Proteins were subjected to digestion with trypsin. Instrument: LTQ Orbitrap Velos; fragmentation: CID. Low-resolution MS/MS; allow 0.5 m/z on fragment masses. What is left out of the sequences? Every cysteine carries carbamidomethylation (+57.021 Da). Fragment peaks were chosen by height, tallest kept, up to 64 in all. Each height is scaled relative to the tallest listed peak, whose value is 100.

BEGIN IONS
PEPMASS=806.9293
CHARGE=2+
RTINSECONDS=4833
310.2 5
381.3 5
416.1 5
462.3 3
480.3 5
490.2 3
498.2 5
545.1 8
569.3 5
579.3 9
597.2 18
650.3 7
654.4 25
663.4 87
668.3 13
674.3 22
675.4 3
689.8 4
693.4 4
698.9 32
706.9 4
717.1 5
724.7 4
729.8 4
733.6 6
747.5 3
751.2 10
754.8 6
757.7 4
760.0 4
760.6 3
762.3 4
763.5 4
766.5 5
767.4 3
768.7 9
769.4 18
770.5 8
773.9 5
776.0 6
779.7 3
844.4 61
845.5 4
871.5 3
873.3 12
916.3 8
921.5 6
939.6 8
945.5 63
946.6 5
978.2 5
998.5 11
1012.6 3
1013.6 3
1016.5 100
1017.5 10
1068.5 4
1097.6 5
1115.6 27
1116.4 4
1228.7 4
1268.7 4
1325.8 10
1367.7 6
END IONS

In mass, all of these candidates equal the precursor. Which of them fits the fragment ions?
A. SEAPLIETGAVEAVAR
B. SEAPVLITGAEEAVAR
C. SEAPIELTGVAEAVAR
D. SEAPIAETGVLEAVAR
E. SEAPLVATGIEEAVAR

Which one? E, SEAPLVATGIEEAVAR. The counts of b and y ions that match are 13 for A, 14 for B, 13 for C, 14 for D and 20 for E.

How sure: near certain
Peak annotations:
416.1	y4+
480.3	b5-H2O+
498.2	b5+
545.1	y5+
569.3	a6+
579.3	b6-H2O+
597.2	b6+
650.3	b7-H2O+
654.4	y13-H2O++
663.4	y13++
668.3	b7+
674.3	y6+
675.4	y6+ iso1
698.9	y14++
769.4	b8+
770.5	b8+ iso1
844.4	y8+
845.5	y8+ iso1
921.5	b10-H2O+
939.6	b10+
945.5	y9+
946.6	y9+ iso1
998.5	y10-H2O+
1016.5	y10+
1017.5	y10+ iso1
1068.5	b11+
1097.6	y11-H2O+
1115.6	y11+
1116.4	y11+ iso1
1228.7	y12+
1268.7	b13+
1325.8	y13+
1367.7	b14+